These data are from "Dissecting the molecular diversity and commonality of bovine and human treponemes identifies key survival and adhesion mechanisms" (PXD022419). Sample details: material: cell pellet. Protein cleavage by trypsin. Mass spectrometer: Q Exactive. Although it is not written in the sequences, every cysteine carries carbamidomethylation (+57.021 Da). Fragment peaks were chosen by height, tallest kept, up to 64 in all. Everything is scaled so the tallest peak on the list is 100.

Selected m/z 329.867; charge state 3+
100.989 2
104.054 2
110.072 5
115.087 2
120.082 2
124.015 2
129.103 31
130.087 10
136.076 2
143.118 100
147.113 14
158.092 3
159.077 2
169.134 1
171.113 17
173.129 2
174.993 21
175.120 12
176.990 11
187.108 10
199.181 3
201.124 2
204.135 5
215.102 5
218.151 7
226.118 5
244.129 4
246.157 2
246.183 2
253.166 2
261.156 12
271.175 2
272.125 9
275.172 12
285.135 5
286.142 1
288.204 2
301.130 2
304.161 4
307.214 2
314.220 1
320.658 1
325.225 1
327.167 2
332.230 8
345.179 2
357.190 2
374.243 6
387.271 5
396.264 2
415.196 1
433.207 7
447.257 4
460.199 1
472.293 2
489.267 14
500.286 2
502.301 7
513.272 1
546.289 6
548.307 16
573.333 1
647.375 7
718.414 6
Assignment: GIVAVTDKGK
ID confidence: 99%
Modified residues: none
Chemical formula: C43H78N12O14
Cleavages seen: 8 of 9
Residues the ladder does not order: G1-I2
Fragment annotation:
129.103 → y1-H2O
130.087 → y1-NH3
143.118 → a2
147.113 → y1
171.113 → b2
173.129 → int. VT-CO
187.108 → y2-NH3
201.124 → int. VT
204.135 → y2
244.129 → int. DK
314.220 → y3-H2O
327.167 → int. TDK-H2O
332.230 → y3
345.179 → int. TDK
447.257 → y4
548.307 → y5
647.375 → y6
718.414 → y7
Another precursor seems to contribute: GIDVGAK [z=2] - y2 218.151, y3 275.172, b3 286.142, y4 374.243, y5 489.267, b6 513.272